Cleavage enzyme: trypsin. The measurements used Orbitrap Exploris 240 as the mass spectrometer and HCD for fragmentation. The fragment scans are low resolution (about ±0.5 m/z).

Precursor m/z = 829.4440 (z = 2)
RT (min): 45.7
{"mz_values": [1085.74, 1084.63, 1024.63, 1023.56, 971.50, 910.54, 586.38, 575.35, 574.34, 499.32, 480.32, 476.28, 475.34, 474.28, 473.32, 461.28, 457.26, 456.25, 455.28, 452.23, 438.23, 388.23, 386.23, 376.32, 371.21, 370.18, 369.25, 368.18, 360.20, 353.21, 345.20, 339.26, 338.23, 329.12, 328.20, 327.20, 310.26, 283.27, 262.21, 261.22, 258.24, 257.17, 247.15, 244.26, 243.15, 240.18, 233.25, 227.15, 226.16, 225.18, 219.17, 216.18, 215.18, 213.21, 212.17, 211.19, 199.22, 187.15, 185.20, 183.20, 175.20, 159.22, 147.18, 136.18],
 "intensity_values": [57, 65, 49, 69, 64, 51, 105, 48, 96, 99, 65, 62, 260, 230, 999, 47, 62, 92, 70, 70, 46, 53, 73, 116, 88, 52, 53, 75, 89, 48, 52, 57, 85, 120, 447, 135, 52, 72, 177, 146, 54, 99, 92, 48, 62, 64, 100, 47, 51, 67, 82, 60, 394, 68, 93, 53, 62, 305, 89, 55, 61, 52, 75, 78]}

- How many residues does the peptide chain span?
  Residue count: 14.

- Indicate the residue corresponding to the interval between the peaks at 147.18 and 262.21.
  Subtraction gives 115.03, which matches the residue mass of aspartate (D) (115.03).

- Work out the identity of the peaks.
  147.18 (y1), 187.15 (a2), 215.18 (b2), 262.21 (y2), 310.26 (b3-H2O), 328.20 (b3), 376.32 (y3), 455.28 (y4-H2O), 456.25 (y4-NH3), 473.32 (y4), 474.28 (y4 isotope), 475.34 (b4), 476.28 (b4 isotope), 574.34 (b5), 575.35 (b5 isotope), 586.38 (y5), 971.50 (y8), 1084.63 (y9), 1085.74 (y9 isotope)

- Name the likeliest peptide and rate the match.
  DVIFVIEQQIPNDK (prob. 0.99)

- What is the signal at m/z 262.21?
  m/z 262.21 represents y2, namely the last 2 residues (DK), charge 1+.

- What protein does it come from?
  Apolipophorins (LOC408961, A0A7M7SQ18), residues 3080 to 3093.

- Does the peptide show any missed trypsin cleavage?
  No missed cleavages.